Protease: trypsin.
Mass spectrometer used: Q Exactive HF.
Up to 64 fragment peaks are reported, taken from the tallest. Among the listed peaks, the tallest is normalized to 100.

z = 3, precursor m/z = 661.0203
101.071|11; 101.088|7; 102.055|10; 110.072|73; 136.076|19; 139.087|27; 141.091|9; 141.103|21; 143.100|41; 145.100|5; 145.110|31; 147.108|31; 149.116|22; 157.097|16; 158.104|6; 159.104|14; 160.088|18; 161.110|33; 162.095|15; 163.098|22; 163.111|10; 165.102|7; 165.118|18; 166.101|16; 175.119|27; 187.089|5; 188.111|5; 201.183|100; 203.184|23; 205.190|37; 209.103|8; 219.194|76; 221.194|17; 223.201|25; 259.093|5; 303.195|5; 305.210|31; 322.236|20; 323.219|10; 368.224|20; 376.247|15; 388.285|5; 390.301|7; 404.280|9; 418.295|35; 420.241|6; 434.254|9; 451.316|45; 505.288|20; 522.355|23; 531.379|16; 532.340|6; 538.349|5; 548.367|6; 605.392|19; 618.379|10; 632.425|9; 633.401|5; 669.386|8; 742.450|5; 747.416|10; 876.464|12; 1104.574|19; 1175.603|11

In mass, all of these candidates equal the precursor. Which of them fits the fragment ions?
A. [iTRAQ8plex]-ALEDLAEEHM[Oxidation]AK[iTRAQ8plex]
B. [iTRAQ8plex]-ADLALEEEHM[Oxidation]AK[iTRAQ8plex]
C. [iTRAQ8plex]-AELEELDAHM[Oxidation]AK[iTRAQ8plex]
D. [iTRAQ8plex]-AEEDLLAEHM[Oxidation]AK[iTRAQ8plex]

Candidate C.

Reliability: 0.99
Peak assignments: imm E 102.055; imm H 110.072; intact tag 305.210; b1 376.247; y1 451.316; b2 505.288; y2 522.355; y3-CH4SO 605.392; b3 618.379; y3 669.386; y4-CH4SO 742.450; b4 747.416; b5 876.464; b7 1104.574; b8 1175.603